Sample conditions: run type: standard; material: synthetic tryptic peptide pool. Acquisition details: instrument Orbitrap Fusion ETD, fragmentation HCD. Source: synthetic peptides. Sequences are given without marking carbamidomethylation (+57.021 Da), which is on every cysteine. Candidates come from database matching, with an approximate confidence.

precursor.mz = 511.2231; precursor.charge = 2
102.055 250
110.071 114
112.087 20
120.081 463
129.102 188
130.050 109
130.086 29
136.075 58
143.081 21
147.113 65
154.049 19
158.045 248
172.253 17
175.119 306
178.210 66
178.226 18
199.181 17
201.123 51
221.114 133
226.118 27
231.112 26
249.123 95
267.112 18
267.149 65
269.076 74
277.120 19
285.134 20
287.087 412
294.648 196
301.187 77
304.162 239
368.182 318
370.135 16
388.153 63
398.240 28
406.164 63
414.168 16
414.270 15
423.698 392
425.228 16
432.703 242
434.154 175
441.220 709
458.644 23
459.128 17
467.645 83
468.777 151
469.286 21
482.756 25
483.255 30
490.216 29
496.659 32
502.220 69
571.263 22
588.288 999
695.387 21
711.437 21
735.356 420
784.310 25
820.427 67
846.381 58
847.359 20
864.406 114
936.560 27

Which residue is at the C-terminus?
It is arginine (R).

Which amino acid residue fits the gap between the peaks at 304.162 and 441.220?
The peaks are 137.058 apart, matching histidine (H) with residue mass 137.059.

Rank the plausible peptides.
* [Acetyl]-DEFFHER (0.90)

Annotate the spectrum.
[(588.29, "y_4"), (441.22, "y_3"), (120.08, "Imm-F"), (735.36, "y_5"), (287.09, "b_2"), (423.70, "y_6-H2O++"), (368.18, "y_5++"), (175.12, "y_1"), (102.06, "Imm-E"), (158.05, "b_1"), (432.70, "y_6++"), (304.16, "y_2"), (294.65, "y_4++"), (434.15, "b_3"), (110.07, "Imm-H"), (864.41, "y_6"), (130.05, "a_1"), (249.12, "int(EF-CO)"), (269.08, "b_2-H2O"), (502.22, "p-H2O++"), (406.16, "a_3"), (846.38, "y_6-H2O"), (571.26, "y_4-NH3"), (285.13, "int(FH)"), (112.09, "Imm-R-NH3"), (277.12, "int(EF)")]

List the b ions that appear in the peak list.
b1, b2 and b3.

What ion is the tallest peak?
The peak at m/z 588.288 comes from y_4, that is, the last 4 residues (FHER), charge 1+.

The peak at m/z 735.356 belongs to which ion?
Assignment for m/z 735.356: y_5, i.e. the last 5 residues (FFHER), charge 1+.

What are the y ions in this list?
y1, y2, y3, y4, y5 and y6.